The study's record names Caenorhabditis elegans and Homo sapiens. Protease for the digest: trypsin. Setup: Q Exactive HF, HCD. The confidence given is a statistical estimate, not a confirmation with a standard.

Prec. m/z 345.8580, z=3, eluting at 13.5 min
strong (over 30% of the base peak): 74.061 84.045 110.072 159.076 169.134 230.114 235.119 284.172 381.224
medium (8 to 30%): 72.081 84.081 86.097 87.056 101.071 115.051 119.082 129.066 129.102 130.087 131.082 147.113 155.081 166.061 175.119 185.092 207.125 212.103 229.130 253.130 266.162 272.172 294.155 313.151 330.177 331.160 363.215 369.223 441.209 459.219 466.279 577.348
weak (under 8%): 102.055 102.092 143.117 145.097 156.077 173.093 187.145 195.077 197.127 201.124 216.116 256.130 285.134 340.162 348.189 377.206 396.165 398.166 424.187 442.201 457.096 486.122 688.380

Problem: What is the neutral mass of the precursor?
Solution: M = (m/z − 1.00728) × 3 = 1034.552 Da.

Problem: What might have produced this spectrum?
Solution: TGATQPVPHK
Chance of being right: 0.99

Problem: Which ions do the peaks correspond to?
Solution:
* 147.113 = y1
* 74.061 = y1²⁺
* 284.172 = y2
* 381.224 = y3
* 577.348 = y5
* 159.076 = b2
* 230.114 = b3
* 331.160 = b4
* 459.219 = b5
* 129.102 = y1-H2O
* 130.087 = y1-NH3
* 266.162 = y2-H2O
* 363.215 = y3-H2O
* 688.380 = y6-NH3
* 212.103 = b3-H2O
* 313.151 = b4-H2O
* 441.209 = b5-H2O
* 131.082 = a2
* 129.066 = internal GA
* 145.097 = internal AT-CO
* 155.081 = internal AT-H2O
* 169.134 = internal PV-CO
* 173.093 = internal AT
* 197.127 = internal PV
* 207.125 = internal PH-CO
* 235.119 = internal PH
* 72.081 = immonium V
* 84.045 = immonium Q-NH3
* 84.081 = immonium K-NH3
* 101.071 = immonium Q
* 110.072 = immonium H

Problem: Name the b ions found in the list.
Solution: b2, b3, b4 and b5.

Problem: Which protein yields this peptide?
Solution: Small ribosomal subunit protein eS8 (rps-8, P48156, Caenorhabditis elegans), residues 14 to 23.

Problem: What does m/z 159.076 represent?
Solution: The annotation at m/z 159.076 is b2, which stands for the first 2 residues (TG), charge 1+.